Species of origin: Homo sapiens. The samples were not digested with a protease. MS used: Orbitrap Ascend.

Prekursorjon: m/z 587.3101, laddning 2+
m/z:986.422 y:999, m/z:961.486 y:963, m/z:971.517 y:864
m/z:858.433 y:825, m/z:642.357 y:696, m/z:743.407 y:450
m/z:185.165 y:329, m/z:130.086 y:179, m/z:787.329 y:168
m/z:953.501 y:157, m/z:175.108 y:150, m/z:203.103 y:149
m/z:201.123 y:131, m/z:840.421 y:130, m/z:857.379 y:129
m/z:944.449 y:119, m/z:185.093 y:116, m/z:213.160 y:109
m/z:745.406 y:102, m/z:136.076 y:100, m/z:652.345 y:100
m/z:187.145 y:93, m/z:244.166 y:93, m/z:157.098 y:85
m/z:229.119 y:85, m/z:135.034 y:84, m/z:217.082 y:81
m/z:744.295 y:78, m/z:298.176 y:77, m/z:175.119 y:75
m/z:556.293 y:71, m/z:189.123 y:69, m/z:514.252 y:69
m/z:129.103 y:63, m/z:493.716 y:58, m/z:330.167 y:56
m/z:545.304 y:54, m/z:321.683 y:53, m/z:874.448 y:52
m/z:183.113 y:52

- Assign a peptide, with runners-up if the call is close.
  TTLDTPQLER, very strong, 99%

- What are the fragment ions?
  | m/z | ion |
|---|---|
| 175.108 | a_2+ |
| 175.119 | y_1+ |
| 185.093 | b_2-H2O+ |
| 201.123 | internal LD-CO |
| 203.103 | b_2+ |
| 217.082 | internal DT |
| 229.119 | internal LD |
| 298.176 | b_3-H2O+ |
| 321.683 | y_5++ |
| 330.167 | internal TLD |
| 514.252 | b_5-H2O+ |
| 545.304 | y_4+ |
| 642.357 | y_5+ |
| 743.407 | y_6+ |
| 840.421 | y_7-H2O+ |
| 858.433 | y_7+ |
| 953.501 | y_8-H2O+ |
| 971.517 | y_8+ |

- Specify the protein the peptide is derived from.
  E3 ubiquitin-protein ligase UBR5 (UBR5, O95071), residues 1965 to 1974.

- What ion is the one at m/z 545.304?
  Ion: y_4+. m/z: 545.304. Corresponds to the last 4 residues (QLER), charge 1+.